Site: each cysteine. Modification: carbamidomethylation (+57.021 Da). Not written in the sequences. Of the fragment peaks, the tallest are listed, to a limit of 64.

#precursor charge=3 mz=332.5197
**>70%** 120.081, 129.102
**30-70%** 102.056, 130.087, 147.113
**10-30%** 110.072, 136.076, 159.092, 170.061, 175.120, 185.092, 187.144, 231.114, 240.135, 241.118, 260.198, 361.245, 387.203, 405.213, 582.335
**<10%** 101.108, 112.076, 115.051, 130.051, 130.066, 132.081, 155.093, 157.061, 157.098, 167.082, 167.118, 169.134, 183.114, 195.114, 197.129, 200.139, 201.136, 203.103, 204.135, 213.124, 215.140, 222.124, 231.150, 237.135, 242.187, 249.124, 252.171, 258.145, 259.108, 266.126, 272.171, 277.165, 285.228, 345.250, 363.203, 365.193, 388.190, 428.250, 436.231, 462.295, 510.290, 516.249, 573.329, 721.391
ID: KEFETTLK - very strong
Modifications: none | Formula: C45H74N10O15 | Error: +3.8 ppm | Bonds covered: 6 of 7 | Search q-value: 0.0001 | Neutral mass: 994.537 Da | Residues whose order the peaks leave open: K1-E2
Ions assigned: {"imm F": 120.08, "y1-H2O": 129.10, "y1": 147.11, "y1-NH3": 130.09, "imm E": 102.06, "internal TL-CO": 187.14, "y2": 260.20, "b2-H2O": 240.14, "b3": 405.21, "b2-NH3": 241.12, "y3": 361.25, "internal TT-H2O": 185.09, "b3-H2O": 387.20, "b2": 258.15, "b3-NH3": 388.19, "a1": 101.11, "internal TL-H2O": 197.13, "y4": 462.30, "internal TL": 215.14, "internal TT": 203.10, "y2-H2O": 242.19, "y5-H2O": 573.33, "b4-H2O": 516.25}

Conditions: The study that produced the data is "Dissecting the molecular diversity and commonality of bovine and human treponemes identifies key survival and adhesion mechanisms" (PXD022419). Recorded for this sample: material: cell pellet. Protease used: trypsin. Analysis was carried out on Q Exactive.